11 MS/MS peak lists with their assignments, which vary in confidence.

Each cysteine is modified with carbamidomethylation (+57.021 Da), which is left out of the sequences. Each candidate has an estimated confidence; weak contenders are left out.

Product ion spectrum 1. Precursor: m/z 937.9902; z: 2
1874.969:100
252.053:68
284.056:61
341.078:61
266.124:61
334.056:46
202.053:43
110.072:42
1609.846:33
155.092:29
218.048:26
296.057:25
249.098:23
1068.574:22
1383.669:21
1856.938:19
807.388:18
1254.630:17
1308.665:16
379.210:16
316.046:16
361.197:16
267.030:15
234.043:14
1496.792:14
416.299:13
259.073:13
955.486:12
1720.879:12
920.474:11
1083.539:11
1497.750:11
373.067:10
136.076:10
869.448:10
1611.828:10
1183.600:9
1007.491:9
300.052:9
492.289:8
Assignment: HQLLEADISAHEDRLK [firm]
Molecular formula: C80H131N25O27; Bonds covered: 10 of 15; From protein: Spectrin alpha chain, non-erythrocytic 1 (sptan1, A0A8M9PQF2)
Fragment annotation: immonium H (110.07), b2-NH3+ (249.10), b2+ (266.12), b3-H2O+ (361.20), b3+ (379.21), y3+ (416.30), b4+ (492.29), b7+ (807.39), y15++ (869.45), b8+ (920.47), y8+ (955.49), b9+ (1007.49), y9+ (1068.57), y10+ (1183.60), y11+ (1254.63), y12+ (1383.67), y13+ (1496.79), y14+ (1609.85), y15-NH3+ (1720.88), prec+ (1874.97)

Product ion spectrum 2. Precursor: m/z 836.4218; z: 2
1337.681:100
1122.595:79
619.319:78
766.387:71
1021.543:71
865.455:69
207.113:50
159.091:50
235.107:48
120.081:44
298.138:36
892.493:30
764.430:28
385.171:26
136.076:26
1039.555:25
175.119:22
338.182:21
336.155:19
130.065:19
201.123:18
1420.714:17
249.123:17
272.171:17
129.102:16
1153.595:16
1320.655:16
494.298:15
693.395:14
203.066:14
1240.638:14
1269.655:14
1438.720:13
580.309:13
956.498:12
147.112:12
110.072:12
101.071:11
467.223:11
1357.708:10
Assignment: DSLSFTGVVFPYSPR [firm]
Molecular formula: C78H114N18O23; Bonds covered: 9 of 14; From protein: Hyaluronan and proteoglycan link protein 1a (hapln1a, Q1LXE1)
Fragment annotation: immonium F (120.08), immonium Y (136.08), y1+ (175.12), internal-SL (201.12), b2+ (203.07), internal-SF-CO (207.11), internal-SF (235.11), internal-FT (249.12), y2+ (272.17), b3-H2O+ (298.14), internal-SFT (336.16), b4-H2O+ (385.17), y5+ (619.32), y6+ (766.39), y7+ (865.46), y9+ (1021.54), y10+ (1122.60), y11+ (1269.66)

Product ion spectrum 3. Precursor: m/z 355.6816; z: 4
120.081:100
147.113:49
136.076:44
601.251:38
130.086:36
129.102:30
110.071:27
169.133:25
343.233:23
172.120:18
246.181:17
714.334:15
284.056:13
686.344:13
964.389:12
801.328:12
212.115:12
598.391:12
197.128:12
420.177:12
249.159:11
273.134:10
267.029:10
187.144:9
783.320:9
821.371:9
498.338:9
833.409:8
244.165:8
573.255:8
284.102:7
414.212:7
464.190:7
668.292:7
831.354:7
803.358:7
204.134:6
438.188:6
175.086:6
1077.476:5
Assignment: LYHYHFTDPVK [firm]
Molecular formula: C69H94N16O17; Bonds covered: 5 of 10; From protein: Lipase maturation factor (lmf2b, F1Q4Q4)
Fragment annotation: immonium H (110.07), immonium F (120.08), y1-H2O+ (129.10), y1-NH3+ (130.09), immonium Y (136.08), y1+ (147.11), internal-PV-CO (169.13), y3++ (172.12), internal-PV (197.13), y2+ (246.18), a2+ (249.16), y3+ (343.23), b3+ (414.21), internal-HYH (438.19), internal-YHY (464.19), internal-YHYH (601.25), a5+ (686.34), b5+ (714.33), b8+ (1077.48)

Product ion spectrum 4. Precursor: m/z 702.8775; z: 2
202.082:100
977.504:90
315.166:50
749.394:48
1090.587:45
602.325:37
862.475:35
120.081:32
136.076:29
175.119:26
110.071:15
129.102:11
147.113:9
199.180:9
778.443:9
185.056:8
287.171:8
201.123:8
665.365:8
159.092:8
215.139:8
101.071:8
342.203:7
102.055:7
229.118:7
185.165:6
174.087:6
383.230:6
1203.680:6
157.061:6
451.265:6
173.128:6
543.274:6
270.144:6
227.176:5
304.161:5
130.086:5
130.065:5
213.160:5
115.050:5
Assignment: SNLLDLFGQIER [firm]
Molecular formula: C62H101N17O20; Bonds covered: 8 of 11; From protein: WD repeat-containing protein 37 (wdr37, A0A8M3AVV6)
Fragment annotation: immonium Q (101.07), immonium E (102.06), immonium F (120.08), a2+ (174.09), y1+ (175.12), b2-NH3+ (185.06), internal-LL-CO (199.18), internal-LD-CO (201.12), b2+ (202.08), internal-LL (227.18), internal-LD (229.12), a3+ (287.17), y2+ (304.16), b3+ (315.17), internal-LLD (342.20), b5+ (543.27), y5+ (602.33), y6+ (749.39), y7+ (862.48), y8+ (977.50), y9+ (1090.59), y10+ (1203.68)

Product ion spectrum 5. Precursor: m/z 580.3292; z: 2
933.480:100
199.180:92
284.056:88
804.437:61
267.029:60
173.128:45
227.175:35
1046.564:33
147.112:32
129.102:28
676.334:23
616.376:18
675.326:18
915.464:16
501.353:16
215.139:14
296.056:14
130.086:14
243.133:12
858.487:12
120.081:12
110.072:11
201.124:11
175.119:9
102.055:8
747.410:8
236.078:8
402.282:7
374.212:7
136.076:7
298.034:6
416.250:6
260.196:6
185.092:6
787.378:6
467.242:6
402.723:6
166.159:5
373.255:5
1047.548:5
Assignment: ILEGMDVVRK [firm]
Molecular formula: C50H90N14O15S; Bonds covered: 8 of 9; From protein: Peptidyl-prolyl cis-trans isomerase (ppib, Q6PBW4)
Fragment annotation: immonium E (102.06), y1-H2O+ (129.10), y1-NH3+ (130.09), y1+ (147.11), a2+ (199.18), internal-LE-CO (215.14), b2+ (227.18), internal-LE (243.13), y6++ (374.21), y3+ (402.28), y7++ (402.72), y8++ (467.24), y4+ (501.35), y5+ (616.38), y6+ (747.41), y7+ (804.44), y8-H2O+ (915.46), y8+ (933.48), y9+ (1046.56)

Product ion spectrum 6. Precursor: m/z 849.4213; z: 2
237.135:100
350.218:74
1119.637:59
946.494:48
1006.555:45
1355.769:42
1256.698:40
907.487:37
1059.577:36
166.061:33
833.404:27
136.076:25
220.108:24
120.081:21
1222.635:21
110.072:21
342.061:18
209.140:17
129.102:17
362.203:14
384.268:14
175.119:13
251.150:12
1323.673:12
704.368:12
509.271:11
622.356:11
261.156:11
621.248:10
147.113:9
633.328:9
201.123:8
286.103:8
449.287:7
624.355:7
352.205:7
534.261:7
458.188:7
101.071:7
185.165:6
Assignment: SDTATYIIEAVNTSGR [firm]
Molecular formula: C71H116N20O28; Bonds covered: 9 of 15; From protein: Titin isoform X1 (ttn.1, A0AC58GHJ4)
Fragment annotation: immonium Y (136.08), y1+ (175.12), b3-H2O+ (286.10), b5-H2O+ (458.19), y5+ (534.26), b6-H2O+ (621.25), y6+ (633.33), y7+ (704.37), y8+ (833.40), y9+ (946.49), y10+ (1059.58), y11+ (1222.64), y12+ (1323.67)

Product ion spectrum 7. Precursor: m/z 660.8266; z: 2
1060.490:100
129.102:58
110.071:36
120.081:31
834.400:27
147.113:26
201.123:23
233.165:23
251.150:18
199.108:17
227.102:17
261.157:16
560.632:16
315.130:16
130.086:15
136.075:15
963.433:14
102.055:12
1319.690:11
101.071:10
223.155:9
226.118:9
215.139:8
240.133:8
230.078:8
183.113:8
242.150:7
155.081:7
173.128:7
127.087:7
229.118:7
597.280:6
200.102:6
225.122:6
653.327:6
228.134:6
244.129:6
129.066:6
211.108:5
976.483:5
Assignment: LFPEGSNSEVNK [good]
Molecular formula: C57H89N15O21; Bonds covered: 5 of 11
Fragment annotation: immonium E (102.06), immonium F (120.08), y1-H2O+ (129.10), y1-NH3+ (130.09), y1+ (147.11), internal-PE-CO (199.11), internal-EV-CO (201.12), internal-EV-H2O (211.11), internal-PE (227.10), internal-EV (229.12), a2+ (233.17), y2-NH3+ (244.13), b2+ (261.16), y8+ (834.40), y9+ (963.43), b10+ (1060.49)

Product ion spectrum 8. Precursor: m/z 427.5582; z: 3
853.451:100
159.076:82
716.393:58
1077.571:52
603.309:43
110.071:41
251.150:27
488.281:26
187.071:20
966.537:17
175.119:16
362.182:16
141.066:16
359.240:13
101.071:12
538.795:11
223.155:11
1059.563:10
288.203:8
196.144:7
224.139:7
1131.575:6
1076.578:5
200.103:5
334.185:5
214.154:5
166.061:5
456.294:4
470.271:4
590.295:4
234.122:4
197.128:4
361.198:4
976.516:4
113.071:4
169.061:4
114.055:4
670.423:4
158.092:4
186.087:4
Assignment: DAQLHLDEAIR [tentative] or DAQLHLDEALR [tentative]
The sequence fits with Ile and with Leu.
Fragment annotation, taking the likeliest candidate: immonium Q (101.07), immonium H (110.07), y1-NH3+ (158.09), a2+ (159.08), b2-H2O+ (169.06), y1+ (175.12), b2+ (187.07), internal-AQ (200.10), internal-LH-CO (223.16), internal-LH (251.15), y2+ (288.20), y3+ (359.24), y4-H2O+ (470.27), y4+ (488.28), y9-H2O++ (538.80), y5+ (603.31), y6+ (716.39), y7+ (853.45), y8+ (966.54), y9-H2O+ (1076.58), y9-NH3+ (1077.57)

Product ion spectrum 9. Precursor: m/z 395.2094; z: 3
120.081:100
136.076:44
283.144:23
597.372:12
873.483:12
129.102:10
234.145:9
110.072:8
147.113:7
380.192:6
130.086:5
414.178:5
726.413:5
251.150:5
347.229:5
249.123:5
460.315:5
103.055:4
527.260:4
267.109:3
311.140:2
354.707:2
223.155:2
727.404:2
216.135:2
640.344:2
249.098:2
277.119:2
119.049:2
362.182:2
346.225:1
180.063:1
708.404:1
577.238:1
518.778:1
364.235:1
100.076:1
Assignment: FYFEHLLSK [firm]
Molecular formula: C59H82N12O14; Bonds covered: 8 of 8; From protein: calcium/calmodulin-dependent protein kinase (camk2g1, A0A8M2B2E6)
Fragment annotation: immonium H (110.07), immonium F (120.08), y1-H2O+ (129.10), y1-NH3+ (130.09), immonium Y (136.08), y1+ (147.11), y2-H2O+ (216.14), internal-HL-CO (223.16), y2+ (234.15), internal-EH-H2O (249.10), internal-FE-CO (249.12), internal-HL (251.15), internal-EH (267.11), internal-FE (277.12), a2+ (283.14), b2+ (311.14), y3+ (347.23), y6-H2O++ (354.71), internal-EHL-H2O (362.18), internal-HLL (364.24), internal-EHL (380.19), internal-FEH (414.18), y4+ (460.32), y8++ (518.78), internal-FEHL (527.26), internal-YFEH (577.24), y5+ (597.37), y6-H2O+ (708.40), y6+ (726.41), y7+ (873.48)

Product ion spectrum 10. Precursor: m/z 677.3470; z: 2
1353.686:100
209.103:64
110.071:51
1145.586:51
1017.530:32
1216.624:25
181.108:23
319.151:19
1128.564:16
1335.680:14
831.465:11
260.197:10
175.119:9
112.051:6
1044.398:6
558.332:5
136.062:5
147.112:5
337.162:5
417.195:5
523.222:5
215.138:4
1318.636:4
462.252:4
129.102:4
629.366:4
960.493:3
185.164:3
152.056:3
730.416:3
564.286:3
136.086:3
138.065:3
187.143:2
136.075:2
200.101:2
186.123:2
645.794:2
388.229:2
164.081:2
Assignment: HAQGETTAGINVR [firm]
Molecular formula: C55H92N20O20; Bonds covered: 10 of 12; From protein: T-complex protein 1 subunit delta (cct4, Q6PH46)
Fragment annotation: immonium H (110.07), y1+ (175.12), a2+ (181.11), internal-AQ (200.10), b2+ (209.10), b3-H2O+ (319.15), b3+ (337.16), y3+ (388.23), b5+ (523.22), y5+ (558.33), y11-H2O++ (564.29), y6+ (629.37), y7+ (730.42), y8+ (831.47), y9+ (960.49), y10+ (1017.53), y11-NH3+ (1128.56), y11+ (1145.59), y12+ (1216.62), prec+ (1353.69)

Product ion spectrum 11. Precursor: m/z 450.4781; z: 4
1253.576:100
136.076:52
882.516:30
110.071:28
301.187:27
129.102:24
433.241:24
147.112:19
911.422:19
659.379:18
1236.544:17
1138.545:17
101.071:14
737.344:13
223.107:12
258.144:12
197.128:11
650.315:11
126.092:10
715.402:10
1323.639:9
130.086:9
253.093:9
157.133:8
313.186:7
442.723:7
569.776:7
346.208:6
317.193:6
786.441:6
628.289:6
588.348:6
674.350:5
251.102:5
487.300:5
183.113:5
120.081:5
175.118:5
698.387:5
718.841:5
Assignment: HDEHVRHINDLSAQK [firm]
Molecular formula: C75H119N27O25; Bonds covered: 7 of 14; From protein: Myosin heavy chain, fast skeletal muscle (myhb, F1QVX3)
Fragment annotation: immonium Q (101.07), immonium H (110.07), y1-H2O+ (129.10), y1-NH3+ (130.09), y1+ (147.11), b2+ (253.09), y2-NH3+ (258.14), y3+ (346.21), y4+ (433.24), b9++ (569.78), b12-NH3++ (718.84), b7+ (911.42), b9+ (1138.55), b10-NH3+ (1236.54), b10+ (1253.58)

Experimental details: The sample was prepared from Danio rerio. 25 larval heads lysed in LYSE buffer with beads and sonication; iST kit (PreOmics) digestion; C18 nano-LC (Ultimate 3000 RSLCnano) on Q Exactive, HCD; MaxQuant label-free quantification. Proteins were digested with trypsin. MS used: Q Exactive. Fragments with a clear isotope pattern were recalculated as singly charged ions.